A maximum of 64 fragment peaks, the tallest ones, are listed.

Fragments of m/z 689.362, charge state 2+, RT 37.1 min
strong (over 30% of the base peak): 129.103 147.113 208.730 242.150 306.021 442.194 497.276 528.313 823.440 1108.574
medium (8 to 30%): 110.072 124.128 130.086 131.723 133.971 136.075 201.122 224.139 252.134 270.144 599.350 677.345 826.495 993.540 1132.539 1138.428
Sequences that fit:
1. [+42.0106]-NLDGISHAPNAVK (moderate, 80%)
Measured neutral mass: 1376.709 Da
Identified fragments: 110.072: immonium H, 129.103: y1-H2O, 130.086: y1-NH3, 147.113: y1, 201.122: int. IS, 242.150: a2, 252.134: b2-H2O, 270.144: b2, 442.194: b4, 497.276: y10²⁺, 528.313: y5, 599.350: y6, 823.440: y8, 993.540: y10, 1108.574: y11, 1132.539: b11

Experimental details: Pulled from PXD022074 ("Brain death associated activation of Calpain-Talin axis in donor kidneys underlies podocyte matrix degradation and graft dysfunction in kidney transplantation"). The sample under study is from Homo sapiens. Sample conditions: run type: fraction series; material: kidney cortex biopsy, pooled; fraction: gel slice 19. The proteins were cleaved with trypsin. Spectrometer: Q Exactive HF.